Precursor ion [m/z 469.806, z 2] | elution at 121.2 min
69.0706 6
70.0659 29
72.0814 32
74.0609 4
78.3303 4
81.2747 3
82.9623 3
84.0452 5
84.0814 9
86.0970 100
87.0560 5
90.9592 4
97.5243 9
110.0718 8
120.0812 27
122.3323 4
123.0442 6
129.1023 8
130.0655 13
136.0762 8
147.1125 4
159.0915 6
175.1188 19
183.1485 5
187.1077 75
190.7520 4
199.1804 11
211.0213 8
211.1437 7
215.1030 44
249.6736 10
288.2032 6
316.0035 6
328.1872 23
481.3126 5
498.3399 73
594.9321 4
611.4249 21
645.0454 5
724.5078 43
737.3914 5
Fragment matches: 175.1188: y(1) +R, 288.2032: y(2) +I, 498.3399: y(4) +PL, 249.6736: y(4)++, 611.4249: y(5) +L, 724.5078: y(6) +L, 215.1030: b(2) +DV, 328.1872: b(3) +L, 481.3126: y(4)-NH3, 187.1077: a(2), 183.1485: int. LP-CO, 211.1437: int. LP, 70.0659: imm. P, 72.0814: imm. V, 86.0970: imm. L/I
Best match: DVLLPLIR, confident, 98%
Modified residues: none
Chemical formula: C44H79N11O11
Bond coverage: 5 of 7
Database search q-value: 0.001
Observed mass: 937.597 Da

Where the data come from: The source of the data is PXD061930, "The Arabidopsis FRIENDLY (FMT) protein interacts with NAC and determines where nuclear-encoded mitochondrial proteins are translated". The sample was taken from Arabidopsis thaliana. Sample details: material: seedlings; time: 8 days growth, 6 h biotin labelling; medium: liquid medium; extract: streptavidin-purified biotinylated proteins, on-bead trypsin digest. Cleavage enzyme: trypsin. The instrument was Q Exactive Plus.